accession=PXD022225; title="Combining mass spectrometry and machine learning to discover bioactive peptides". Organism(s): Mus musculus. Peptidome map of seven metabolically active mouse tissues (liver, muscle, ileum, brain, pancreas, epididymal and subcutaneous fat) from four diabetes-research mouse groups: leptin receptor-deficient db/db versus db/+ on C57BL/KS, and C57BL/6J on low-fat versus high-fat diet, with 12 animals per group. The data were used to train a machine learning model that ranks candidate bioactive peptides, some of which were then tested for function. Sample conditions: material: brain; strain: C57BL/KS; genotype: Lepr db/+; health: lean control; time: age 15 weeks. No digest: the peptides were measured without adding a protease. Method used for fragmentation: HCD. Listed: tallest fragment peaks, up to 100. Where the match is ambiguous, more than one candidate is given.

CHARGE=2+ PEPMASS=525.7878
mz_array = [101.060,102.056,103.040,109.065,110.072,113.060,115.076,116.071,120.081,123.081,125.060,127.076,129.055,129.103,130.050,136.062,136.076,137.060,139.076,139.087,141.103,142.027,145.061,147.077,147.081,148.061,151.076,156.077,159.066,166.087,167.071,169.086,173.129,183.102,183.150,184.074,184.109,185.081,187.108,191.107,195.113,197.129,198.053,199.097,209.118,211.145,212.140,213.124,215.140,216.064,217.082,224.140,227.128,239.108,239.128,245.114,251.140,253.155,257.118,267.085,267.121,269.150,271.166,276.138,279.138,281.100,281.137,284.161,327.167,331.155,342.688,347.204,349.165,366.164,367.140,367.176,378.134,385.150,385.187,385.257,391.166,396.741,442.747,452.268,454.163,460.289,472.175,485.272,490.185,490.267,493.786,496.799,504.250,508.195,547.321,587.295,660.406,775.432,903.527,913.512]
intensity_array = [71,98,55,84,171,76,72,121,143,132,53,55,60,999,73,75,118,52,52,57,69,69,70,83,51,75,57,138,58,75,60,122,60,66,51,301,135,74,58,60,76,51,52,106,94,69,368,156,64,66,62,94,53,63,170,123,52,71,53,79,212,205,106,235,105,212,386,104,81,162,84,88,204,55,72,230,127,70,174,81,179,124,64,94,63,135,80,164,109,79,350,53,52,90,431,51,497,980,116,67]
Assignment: M(+15.99)KDLSLTRA (99%)
Modifications: oxidation on M1
Monoisotopic mass: 1049.5539 Da
Mass error: +6.8 ppm
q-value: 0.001
Protein match: CREB-regulated transcription coactivator 1 (Crtc1, Q68ED7)
Taxon: Mus musculus
Neutral mass: 1049.561 Da
Order taken from the database: T7-A9
Matched peaks: 347.20 [y3], 460.29 [y4], 547.32 [y5], 660.41 [y6], 775.43 [y7], 903.53 [y8], 452.27 [y8^2], 276.14 [b2], 391.17 [b3], 504.25 [b4], 212.14 [b2-CH4SO], 327.17 [b3-CH4SO], 493.79 [p-CH4SO^2]